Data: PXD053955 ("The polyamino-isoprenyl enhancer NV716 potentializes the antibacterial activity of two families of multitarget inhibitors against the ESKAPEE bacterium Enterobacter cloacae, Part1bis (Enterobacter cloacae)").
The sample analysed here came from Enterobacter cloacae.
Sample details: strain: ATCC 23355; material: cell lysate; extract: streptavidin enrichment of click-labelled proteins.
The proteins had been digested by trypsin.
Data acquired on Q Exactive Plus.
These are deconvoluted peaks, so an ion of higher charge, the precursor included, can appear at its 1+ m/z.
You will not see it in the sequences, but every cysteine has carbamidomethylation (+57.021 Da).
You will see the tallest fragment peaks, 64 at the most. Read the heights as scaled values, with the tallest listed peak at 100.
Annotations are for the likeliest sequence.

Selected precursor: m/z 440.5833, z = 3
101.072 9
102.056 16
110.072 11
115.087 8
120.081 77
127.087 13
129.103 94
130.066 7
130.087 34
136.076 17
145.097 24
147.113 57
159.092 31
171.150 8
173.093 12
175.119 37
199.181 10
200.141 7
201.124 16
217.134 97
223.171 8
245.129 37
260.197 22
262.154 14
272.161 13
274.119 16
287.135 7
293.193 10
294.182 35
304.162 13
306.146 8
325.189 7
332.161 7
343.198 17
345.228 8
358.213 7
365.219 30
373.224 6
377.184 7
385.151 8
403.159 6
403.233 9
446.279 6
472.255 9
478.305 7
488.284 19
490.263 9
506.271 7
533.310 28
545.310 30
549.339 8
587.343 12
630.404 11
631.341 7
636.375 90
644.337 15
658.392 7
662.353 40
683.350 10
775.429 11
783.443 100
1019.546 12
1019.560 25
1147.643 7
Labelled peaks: 147.113 = y1 +K, 260.197 = y2 +I, 446.279 = y3 +W, 533.310 = y4 +S, 662.353 = y5 +E, 775.429 = y6 +L, 1019.560 = y8 +PF, 1147.643 = y9 +K, 173.093 = b2 +TA, 545.310 = b5 +KPF, 658.392 = b6 +L, 129.103 = y1-H2O, 130.087 = y1-NH3, 644.337 = y5-H2O, 145.097 = a2, 630.404 = a6, 358.213 = int(PFL), 373.224 = int(KPF), 385.151 = int(ESW-H2O), 403.159 = int(ESW), 102.056 = immonium E, 120.081 = immonium F, 159.092 = immonium W
Ranking: {"TAKPFLESWIK": "near certain"}
Modifications: none
Chemical formula: C64H98N14O16
Calculated monoisotopic mass: 1318.7285 Da
Precursor error: -0.3 ppm
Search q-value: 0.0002
Taxon: Enterobacter cloacae
Measured neutral mass: 1318.728 Da